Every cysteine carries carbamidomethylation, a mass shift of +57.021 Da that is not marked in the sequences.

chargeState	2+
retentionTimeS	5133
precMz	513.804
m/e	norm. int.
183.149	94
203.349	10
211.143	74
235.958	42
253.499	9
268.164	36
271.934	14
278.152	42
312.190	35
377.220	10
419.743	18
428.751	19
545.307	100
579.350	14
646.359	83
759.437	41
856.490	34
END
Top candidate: AVPLTPAVMK
Est. probability: 99%
PTMs: none
Calculated monoisotopic mass: 1025.5943 Da
Cleavages seen: 7 of 9
Precursor neutral mass: 1025.593 Da
Order taken from the database: A1-V2, M9-K10
Peak assignments:
* 183.149 = internal-PL-28
* 211.143 = internal-PL
* 268.164 = b3
* 278.152 = y2
* 312.190 = internal-PLT
* 377.220 = y3
* 419.743 = y8-18(2+)
* 428.751 = y8(2+)
* 545.307 = y5
* 579.350 = b6
* 646.359 = y6
* 759.437 = y7
* 856.490 = y8

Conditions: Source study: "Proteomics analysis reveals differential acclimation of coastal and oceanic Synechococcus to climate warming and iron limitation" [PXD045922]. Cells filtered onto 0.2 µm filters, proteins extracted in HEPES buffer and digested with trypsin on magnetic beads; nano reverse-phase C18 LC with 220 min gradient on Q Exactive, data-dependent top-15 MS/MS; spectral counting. The sample: organism: Synechococcus sp; material: cells; medium: Aquil synthetic seawater. The protein sample was treated with trypsin for digestion. MS/MS acquired on Q Exactive.